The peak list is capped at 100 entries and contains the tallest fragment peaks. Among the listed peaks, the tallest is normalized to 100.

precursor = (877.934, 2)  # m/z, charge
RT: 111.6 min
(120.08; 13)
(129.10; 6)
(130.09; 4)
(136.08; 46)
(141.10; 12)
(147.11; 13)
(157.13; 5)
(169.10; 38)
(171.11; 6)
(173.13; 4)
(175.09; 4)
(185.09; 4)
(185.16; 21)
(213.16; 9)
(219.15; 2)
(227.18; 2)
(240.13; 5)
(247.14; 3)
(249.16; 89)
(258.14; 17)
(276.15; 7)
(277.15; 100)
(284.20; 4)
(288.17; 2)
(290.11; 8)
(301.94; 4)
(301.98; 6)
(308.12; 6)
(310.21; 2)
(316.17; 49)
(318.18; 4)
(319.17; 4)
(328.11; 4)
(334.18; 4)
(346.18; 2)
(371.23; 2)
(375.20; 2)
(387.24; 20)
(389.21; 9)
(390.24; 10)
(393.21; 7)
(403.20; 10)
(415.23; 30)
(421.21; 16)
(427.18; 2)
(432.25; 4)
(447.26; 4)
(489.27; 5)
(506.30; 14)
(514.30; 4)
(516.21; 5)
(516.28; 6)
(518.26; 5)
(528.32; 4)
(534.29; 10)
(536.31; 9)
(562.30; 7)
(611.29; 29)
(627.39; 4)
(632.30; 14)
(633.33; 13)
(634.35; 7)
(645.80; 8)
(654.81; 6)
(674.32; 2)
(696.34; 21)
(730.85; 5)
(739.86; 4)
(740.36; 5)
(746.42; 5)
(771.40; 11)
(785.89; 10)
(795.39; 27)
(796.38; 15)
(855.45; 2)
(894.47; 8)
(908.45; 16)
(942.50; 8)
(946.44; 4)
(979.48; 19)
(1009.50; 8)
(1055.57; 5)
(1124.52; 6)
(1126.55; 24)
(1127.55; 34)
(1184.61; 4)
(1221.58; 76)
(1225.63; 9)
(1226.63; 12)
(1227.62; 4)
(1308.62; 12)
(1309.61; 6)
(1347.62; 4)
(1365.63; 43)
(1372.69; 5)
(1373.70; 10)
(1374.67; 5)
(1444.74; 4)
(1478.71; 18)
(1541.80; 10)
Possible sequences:
#1 YLLGSPDDVVC[+57.0215]FLEK - 99%
Intensity explained: 51%; Bond coverage: 11 of 14; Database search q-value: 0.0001; Residues whose order the peaks leave open: Y1-L2, F12-L13
Matched peaks:
- y1, 147.11
- y2, 276.15
- y4, 536.31
- y5, 696.34
- y7, 894.47
- y8, 1009.50
- y9, 1124.52
- y10, 1221.58
- y10 2+, 611.29
- y11, 1308.62
- y11 2+, 654.81
- y12, 1365.63
- y13, 1478.71
- y13 2+, 739.86
- b2, 277.15
- b3, 390.24
- b4, 447.26
- b5, 534.29
- y1-H2O, 129.10
- y1-NH3, 130.09
- y2-H2O, 258.14
- y3-H2O, 371.23
- y11-H2O 2+, 645.80
- y12-H2O, 1347.62
- y12-H2O 2+, 674.32
- y13-H2O 2+, 730.85
- b5-H2O, 516.28
- a2, 249.16
- a5, 506.30
- int(LG), 171.11
- int(SP), 185.09
- int(LL), 227.18
- int(LLG), 284.20
- int(PDD), 328.11
- int(PDDV), 427.18
- F immonium, 120.08
- Y immonium, 136.08
- y13 2+ isotope, 740.36

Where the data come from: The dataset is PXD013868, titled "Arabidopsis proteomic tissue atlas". Biological source: Arabidopsis thaliana. Experimental condition: strain: Columbia-0; genotype: wild type. Digested with trypsin. Measured on Q Exactive HF (HCD).